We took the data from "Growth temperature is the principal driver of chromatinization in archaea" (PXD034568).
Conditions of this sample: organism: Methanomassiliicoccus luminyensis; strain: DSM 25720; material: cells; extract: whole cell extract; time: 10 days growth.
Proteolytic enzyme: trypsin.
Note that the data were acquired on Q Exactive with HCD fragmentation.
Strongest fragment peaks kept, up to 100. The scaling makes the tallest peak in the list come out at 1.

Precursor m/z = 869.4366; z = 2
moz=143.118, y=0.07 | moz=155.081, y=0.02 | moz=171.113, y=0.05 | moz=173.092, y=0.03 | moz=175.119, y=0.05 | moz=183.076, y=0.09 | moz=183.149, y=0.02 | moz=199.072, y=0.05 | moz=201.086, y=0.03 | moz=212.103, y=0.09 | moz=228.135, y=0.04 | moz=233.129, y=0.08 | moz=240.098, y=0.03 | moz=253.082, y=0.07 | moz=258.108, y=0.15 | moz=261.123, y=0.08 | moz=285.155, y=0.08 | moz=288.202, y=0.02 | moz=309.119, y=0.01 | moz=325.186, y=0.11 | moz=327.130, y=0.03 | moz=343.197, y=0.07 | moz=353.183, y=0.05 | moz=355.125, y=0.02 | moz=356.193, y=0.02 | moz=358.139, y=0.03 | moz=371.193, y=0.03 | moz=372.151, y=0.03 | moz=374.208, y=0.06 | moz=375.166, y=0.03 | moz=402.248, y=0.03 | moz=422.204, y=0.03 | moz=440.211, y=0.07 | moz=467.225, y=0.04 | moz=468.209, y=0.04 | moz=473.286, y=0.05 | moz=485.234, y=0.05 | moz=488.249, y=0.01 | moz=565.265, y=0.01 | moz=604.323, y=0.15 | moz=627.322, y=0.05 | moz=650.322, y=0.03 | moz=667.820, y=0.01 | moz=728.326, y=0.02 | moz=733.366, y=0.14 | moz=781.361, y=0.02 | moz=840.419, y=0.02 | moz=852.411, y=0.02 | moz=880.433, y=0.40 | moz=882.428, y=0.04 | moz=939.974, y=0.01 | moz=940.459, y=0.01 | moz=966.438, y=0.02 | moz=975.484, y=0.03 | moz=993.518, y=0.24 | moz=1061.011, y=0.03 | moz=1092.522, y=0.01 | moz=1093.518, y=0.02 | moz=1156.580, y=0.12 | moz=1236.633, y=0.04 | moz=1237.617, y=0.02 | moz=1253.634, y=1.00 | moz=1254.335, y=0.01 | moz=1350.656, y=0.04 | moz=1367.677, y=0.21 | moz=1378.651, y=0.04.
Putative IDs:
  EAGLNPYLFEMANIR [99%]
Modifications: none | Elemental formula: C78H120N20O23S | Explained intensity: 85% | Bonds covered: 13 of 14 | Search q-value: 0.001 | Neutral mass: 1736.859 Da
Peak annotations: y10 = 1253.634; y7 = 880.433; y8 = 993.518; y11 = 1367.677; y5 = 604.323; b3 = 258.108; y6 = 733.366; y9 = 1156.580; int(LNP) = 325.186; b2-H2O = 183.076; int(NP) = 212.103; int(PY) = 261.123; int(GLN) = 285.155; int(PY-CO) = 233.129; a4 = 343.197; int(GL-CO) = 143.118; int(PYL) = 374.208; y10^2 = 627.322; b5 = 485.234; y4 = 473.286; int(GL) = 171.113; b4-H2O = 353.183; y1 = 175.119; b5-H2O = 467.225; b5-NH3 = 468.209; y11-NH3 = 1350.656; int(LN) = 228.135; y3 = 402.248; b2 = 201.086; int(PYLFE) = 650.322; b4 = 371.193; a2 = 173.092; b3-H2O = 240.098; int(NPY) = 375.166; y2 = 288.202; int(AGLN) = 356.193; b8-H2O = 840.419; b7-NH3 = 728.326; int(PYLFEM) = 781.361; b6-NH3 = 565.265; int(LNPY) = 488.249